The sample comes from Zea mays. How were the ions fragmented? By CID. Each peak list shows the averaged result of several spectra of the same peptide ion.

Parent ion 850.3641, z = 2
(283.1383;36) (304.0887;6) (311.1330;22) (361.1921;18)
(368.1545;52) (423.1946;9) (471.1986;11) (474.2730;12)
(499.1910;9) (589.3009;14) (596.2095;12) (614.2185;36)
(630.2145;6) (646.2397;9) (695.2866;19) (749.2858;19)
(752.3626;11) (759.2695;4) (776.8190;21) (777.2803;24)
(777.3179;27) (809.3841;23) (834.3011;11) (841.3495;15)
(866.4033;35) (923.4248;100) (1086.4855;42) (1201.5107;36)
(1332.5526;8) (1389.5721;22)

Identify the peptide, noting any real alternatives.
FYGMDYGGGYDIWR 0.99

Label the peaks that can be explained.
361.1921 y2
474.2730 y3
589.3009 y4
752.3626 y5
809.3841 y6
866.4033 y7
923.4248 y8
1086.4855 y9
1201.5107 y10
1332.5526 y11
1389.5721 y12
695.2866 y12(2+)
776.8190 y13(2+)
311.1330 b2
368.1545 b3
499.1910 b4
614.2185 b5
777.2803 b6
834.3011 b7
596.2095 b5-H2O
759.2695 b6-H2O
283.1383 a2
471.1986 a4
749.2858 a6
841.3495 precursor-H2O(2+)
304.0887 int. GMD
777.3179 y13(2+)+i